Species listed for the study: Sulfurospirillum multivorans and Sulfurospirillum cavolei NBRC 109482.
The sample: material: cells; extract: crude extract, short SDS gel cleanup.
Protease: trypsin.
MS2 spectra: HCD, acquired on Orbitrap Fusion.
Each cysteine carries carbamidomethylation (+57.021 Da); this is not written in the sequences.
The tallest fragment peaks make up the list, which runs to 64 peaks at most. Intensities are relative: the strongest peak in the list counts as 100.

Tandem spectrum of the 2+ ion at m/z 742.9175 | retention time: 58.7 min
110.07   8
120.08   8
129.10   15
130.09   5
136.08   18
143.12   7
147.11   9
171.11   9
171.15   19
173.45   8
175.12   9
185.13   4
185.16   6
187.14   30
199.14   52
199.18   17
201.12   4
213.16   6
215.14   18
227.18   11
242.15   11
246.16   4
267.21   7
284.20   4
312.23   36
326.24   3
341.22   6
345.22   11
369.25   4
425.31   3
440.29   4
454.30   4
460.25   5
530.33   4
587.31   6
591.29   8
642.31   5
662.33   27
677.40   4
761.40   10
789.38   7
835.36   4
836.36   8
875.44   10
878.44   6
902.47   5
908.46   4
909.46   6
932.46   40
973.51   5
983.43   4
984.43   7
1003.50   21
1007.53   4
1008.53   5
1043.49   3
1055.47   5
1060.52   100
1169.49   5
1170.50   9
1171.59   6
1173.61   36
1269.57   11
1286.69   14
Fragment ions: y1 +R (175.12); y2 +A (246.16); y3 +V (345.22); y4 +D (460.25); y5 +M (591.29); y6 +A (662.33); y7 +V (761.40); y8 +N (875.44); y9 +G (932.46); y10 +A (1003.50); y11 +G (1060.52); y12 +L (1173.61); y12^2 (587.31); y13 +I (1286.69); b2 +VV (199.14); b3 +I (312.23); b4 +L (425.31); y11-NH3 (1043.49); a2 (171.15); internal LG-CO (143.12); internal LG (171.11); internal VI-CO (185.16); internal IL-CO (199.18); internal VI (213.16); internal IL (227.18); internal LGA (242.15); internal ILG (284.20); internal VIL (326.24)
Best hit: VVILGAGNVAMDVAR (prob. 99%)
PTMs: none | Monoisotopic mass: 1483.8181 Da | Matched intensity: 65% | Cleavages seen: 13 of 14 | Protein's organism: Sulfurospirillum multivorans | Observed mass: 1483.820 Da | Order not fixed by the main ion series: none